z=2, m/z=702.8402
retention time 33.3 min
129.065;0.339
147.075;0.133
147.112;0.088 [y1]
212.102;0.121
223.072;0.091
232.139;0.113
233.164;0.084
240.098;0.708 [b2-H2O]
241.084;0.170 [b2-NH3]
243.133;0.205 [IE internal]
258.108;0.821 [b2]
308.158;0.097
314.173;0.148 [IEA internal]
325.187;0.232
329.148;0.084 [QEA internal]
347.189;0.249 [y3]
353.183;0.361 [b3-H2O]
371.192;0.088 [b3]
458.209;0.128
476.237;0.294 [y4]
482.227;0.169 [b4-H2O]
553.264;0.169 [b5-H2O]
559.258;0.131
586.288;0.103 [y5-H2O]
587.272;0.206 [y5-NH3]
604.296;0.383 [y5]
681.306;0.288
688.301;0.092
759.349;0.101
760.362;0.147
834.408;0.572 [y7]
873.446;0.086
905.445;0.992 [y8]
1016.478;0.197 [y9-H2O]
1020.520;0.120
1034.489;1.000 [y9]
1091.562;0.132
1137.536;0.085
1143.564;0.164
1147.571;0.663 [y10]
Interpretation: EQIEAMVQEAEK - 0.99
Formula: C58H97N15O23S
Matched intensity: 74%
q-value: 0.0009

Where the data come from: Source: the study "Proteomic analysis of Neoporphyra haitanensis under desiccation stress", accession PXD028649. Source species: Pyropia haitanensis. Experimental condition: material: thalli; treatment: hydrated (control). Proteolytic enzyme: trypsin. Spectra from Orbitrap Fusion Lumos, fragmentation method HCD.